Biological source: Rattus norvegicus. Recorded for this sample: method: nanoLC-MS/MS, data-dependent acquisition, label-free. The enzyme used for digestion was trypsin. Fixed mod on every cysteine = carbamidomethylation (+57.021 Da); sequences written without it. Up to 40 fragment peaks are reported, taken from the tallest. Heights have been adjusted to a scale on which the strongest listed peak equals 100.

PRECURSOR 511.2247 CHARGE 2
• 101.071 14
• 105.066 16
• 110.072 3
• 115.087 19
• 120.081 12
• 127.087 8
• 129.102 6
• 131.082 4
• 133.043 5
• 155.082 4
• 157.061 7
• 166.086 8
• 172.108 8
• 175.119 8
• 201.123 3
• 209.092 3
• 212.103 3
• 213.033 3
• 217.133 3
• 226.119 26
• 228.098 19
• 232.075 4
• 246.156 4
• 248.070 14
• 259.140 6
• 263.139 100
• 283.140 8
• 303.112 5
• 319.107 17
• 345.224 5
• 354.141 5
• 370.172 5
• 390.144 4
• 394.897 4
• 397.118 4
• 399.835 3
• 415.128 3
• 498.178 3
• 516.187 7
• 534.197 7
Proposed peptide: SCAASGPQPF - 99%
Modifications: only the fixed ones
Formula: C43H64N12O15S
Error: +1.3 ppm
Bond coverage: 6 of 9
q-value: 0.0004
Protein's organism: Rattus norvegicus
Residues the ladder does not order: S1-C2, S5-G6, P7-Q8
Annotation:
166.086,y1
263.139,y2
248.070,b2
319.107,b3
390.144,b4
534.197,b6
516.187,b6-18
127.087,internal GP-28
155.082,internal GP
226.119,internal PQ
232.075,internal CA
283.140,internal GPQ
303.112,internal CAA
370.172,internal SGPQ
101.071,immonium Q
120.081,immonium F
133.043,immonium C(cam)